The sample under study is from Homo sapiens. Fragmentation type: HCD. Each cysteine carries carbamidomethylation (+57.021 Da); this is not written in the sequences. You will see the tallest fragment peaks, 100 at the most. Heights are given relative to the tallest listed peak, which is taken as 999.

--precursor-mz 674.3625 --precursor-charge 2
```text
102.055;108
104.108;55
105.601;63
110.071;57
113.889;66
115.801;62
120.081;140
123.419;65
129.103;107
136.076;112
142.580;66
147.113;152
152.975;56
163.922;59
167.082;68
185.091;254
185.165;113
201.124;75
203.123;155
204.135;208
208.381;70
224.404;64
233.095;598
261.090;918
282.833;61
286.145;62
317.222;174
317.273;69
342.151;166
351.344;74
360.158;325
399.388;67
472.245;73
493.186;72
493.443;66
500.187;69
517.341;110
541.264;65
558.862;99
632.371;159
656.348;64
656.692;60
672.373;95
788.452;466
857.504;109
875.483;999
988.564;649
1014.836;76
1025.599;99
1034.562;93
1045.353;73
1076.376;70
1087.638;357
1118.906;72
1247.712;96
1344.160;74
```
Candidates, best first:
1. Q[Deamidated]MVLSGVDTVLGK - very strong
PTMs: deamidation on Q1; Chemical formula: C58H102N14O20S; Calculated mass: 1346.7116 Da; Intensity explained: 63%; Backbone bonds with an ion: 9 of 12; Order not shown by the fragments: Q1-M2, G6-V7, T9-V10
Assigned peaks:
a1	102.06
y1-H2O	129.10
y1	147.11
LS internal	201.12
y2	204.14
a2	233.10
b2	261.09
y3	317.22
b3-H2O	342.15
b3	360.16
y5	517.34
y6	632.37
y8	788.45
y9	875.48
y10	988.56
y11	1087.64